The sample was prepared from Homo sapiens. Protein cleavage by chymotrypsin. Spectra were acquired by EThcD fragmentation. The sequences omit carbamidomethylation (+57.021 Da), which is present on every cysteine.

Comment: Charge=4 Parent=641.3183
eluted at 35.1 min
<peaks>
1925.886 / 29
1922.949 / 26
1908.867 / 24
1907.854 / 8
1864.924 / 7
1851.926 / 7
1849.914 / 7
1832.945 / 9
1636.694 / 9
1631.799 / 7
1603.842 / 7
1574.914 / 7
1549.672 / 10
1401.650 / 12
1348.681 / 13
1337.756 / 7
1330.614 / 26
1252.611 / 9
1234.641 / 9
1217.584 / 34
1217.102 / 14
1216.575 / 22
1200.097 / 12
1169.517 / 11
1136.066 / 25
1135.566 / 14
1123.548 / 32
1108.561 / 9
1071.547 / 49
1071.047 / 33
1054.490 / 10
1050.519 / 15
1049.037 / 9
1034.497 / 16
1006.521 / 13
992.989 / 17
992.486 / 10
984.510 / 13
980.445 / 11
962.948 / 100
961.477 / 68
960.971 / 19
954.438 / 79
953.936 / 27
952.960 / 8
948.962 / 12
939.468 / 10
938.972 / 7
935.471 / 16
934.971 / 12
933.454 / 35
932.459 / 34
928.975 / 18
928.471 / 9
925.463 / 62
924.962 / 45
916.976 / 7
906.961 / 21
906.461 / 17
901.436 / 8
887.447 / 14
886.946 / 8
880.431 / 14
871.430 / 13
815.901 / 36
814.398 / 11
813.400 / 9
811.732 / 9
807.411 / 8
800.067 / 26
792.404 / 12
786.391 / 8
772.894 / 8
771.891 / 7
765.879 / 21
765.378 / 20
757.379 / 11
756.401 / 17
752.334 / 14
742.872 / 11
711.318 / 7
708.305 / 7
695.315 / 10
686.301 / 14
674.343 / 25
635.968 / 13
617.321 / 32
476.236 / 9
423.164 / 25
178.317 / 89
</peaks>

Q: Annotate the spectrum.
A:
m/z 1050.519: y8
m/z 423.164: z3 +EQY
m/z 708.305: z5 +RE
m/z 933.454: z7 +KP
m/z 1034.497: z8 +T
m/z 617.321: z10++ +AK
m/z 674.343: z11++ +N
m/z 742.872: z12++ +H
m/z 792.404: z13++ +V
m/z 906.461: z15++ +VE
m/z 934.971: z16++ +G
m/z 992.486: z17++ +D
m/z 1123.548: z19++ +YV
m/z 871.430: b15++
m/z 695.315: c5
m/z 752.334: c6 +G
m/z 980.445: c8 +VE
m/z 1216.575: c10 +VH
m/z 1330.614: c11 +N
m/z 1401.650: c12 +A
m/z 765.378: c13++ +K
m/z 815.901: c14++ +T
m/z 928.471: c16++ +KP
m/z 1006.521: c17++ +R
m/z 1071.047: c18++ +E
m/z 1135.566: c19++ +E
m/z 757.379: c19+++
m/z 800.067: c20+++ +Q
m/z 1234.641: z10+H
m/z 1348.681: z11+H
m/z 765.879: c13++ isotope
m/z 906.961: z15++ isotope
m/z 928.975: c16++ isotope
m/z 935.471: z16++ isotope
m/z 992.989: z17++ isotope
m/z 1071.547: c18++ isotope
m/z 1136.066: c19++ isotope

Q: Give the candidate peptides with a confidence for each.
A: NWYVDGVEVHNAKTKPREEQY
Reliability: 0.99

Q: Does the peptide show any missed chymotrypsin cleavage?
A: Missed after W2 and Y3; count 2.

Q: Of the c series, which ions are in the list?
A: c5, c6, c8, c10, c11, c12, c13, c14, c16, c17, c18, c19 and c20.

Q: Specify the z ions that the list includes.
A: z3, z5, z7, z8, z10, z11, z12, z13, z15, z16, z17 and z19.

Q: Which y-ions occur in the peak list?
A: y8.